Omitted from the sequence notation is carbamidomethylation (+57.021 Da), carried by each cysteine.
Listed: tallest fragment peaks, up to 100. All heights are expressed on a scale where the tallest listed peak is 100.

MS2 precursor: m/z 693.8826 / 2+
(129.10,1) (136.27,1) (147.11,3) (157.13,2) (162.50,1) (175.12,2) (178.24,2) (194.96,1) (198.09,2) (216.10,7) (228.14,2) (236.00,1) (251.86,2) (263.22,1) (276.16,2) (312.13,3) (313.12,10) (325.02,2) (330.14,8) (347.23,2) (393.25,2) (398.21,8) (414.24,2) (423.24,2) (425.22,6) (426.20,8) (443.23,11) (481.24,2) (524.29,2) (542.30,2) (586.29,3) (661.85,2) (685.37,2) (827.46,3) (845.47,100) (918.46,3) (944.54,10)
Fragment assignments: y1-H2O 129.10 | y1 147.11 | b2-H2O 198.09 | b2 216.10 | b3-H2O 312.13 | b3-NH3 313.12 | b3 330.14 | y3 347.23 | y9-H2O^2 414.24 | y9^2 423.24 | b4-H2O 425.22 | b4-NH3 426.20 | b4 443.23 | b5-H2O 524.29 | b5 542.30 | parent-NH3^2 685.37 | y9-H2O 827.46 | y9 845.47 | y10 944.54
Peptide call: QSNLVPAGSSVSLK [high, 90%]
PTMs: none | Molecular formula: C59H103N17O21 | Calculated mass: 1385.7514 Da | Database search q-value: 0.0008 | From protein: Uncharacterized protein LOC113496571 (LOC113496571, A0A7E5VU14) | Measured neutral mass: 1385.751 Da | Order not shown by the fragments: Q1-S2, P6-V11, S12-L13

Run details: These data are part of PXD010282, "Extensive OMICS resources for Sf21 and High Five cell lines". Species listed for the study: Spodoptera frugiperda and Trichoplusia ni. Sample conditions: strain: High Five; material: cells; extract: tryptic peptides, high pH reversed-phase prefractionated; method: MaxQuant Andromeda peak list, HCD FTMS. Digestion was done with trypsin. Charge deconvolution was applied to those fragments whose charge was readable.